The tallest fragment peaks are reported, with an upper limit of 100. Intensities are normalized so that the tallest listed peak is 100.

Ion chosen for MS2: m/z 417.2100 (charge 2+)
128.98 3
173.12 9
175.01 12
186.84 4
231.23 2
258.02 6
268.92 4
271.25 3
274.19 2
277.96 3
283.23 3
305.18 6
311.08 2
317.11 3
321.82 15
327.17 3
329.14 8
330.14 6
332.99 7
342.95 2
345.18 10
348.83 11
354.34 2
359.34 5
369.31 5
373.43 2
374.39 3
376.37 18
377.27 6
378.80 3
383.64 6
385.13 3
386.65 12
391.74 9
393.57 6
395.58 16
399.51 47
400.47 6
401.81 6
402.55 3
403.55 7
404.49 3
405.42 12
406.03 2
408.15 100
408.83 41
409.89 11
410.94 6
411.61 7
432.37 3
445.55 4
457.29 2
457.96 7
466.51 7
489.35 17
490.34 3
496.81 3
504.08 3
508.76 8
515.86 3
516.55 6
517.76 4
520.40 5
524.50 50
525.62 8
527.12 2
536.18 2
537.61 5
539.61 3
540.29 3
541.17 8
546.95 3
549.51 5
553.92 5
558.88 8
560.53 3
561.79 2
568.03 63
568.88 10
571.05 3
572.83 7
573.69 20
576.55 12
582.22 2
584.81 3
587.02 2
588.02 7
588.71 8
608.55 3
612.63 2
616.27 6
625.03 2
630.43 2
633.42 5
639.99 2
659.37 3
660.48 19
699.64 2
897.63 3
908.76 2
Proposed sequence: S(fo)AASLNSR [0.80] or none of these [0.20]
Fragment matches: 175.01 -> y1; 327.17 -> b4-H2O; 345.18 -> b4; 376.37 -> y3; 377.27 -> y3 13C; 408.15 -> p-H2O++; 489.35 -> y4; 490.34 -> y4 13C; 576.55 -> y5; 659.37 -> b7

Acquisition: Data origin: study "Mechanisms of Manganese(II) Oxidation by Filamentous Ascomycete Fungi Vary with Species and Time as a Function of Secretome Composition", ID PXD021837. Digested with trypsin. Acquired on LTQ Orbitrap. Expect fragment mass errors of up to 0.5 m/z.